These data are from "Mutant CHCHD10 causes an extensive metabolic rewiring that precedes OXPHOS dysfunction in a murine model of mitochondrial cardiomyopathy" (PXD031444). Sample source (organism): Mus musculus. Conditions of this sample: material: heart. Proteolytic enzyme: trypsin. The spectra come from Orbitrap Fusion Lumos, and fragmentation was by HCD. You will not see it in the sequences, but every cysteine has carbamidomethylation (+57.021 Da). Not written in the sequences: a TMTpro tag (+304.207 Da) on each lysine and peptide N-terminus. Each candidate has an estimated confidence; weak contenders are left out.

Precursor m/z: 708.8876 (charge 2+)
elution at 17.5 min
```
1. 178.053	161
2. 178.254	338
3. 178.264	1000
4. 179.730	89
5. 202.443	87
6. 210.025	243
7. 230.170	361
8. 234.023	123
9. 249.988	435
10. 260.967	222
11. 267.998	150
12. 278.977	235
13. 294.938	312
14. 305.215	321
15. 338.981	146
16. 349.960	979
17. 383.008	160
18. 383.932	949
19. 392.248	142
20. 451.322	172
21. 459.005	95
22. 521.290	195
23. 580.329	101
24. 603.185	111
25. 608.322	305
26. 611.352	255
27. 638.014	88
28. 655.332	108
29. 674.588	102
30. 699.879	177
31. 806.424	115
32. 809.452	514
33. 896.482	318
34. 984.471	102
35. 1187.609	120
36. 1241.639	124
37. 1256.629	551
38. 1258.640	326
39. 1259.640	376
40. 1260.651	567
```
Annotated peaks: 451.322 y1 +K; 611.352 y2 +C; 809.452 y4 +PT; 896.482 y5 +S; 392.248 b1 +S; 521.290 b2 +E; 608.322 b3 +S; 806.424 b5 +PT; 580.329 a3; 699.879 precursor-H2O^2; 305.215 cleaved tag
Call: SESPTCK (almost certain, 98%)
Modifications: only the fixed ones
Monoisotopic mass: 1415.7576 Da
Error: +2.2 ppm
Matched intensity: 23%
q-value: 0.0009
From protein: FXYD domain-containing ion transport regulator 7 (Fxyd7, P59648)
Species: Mus musculus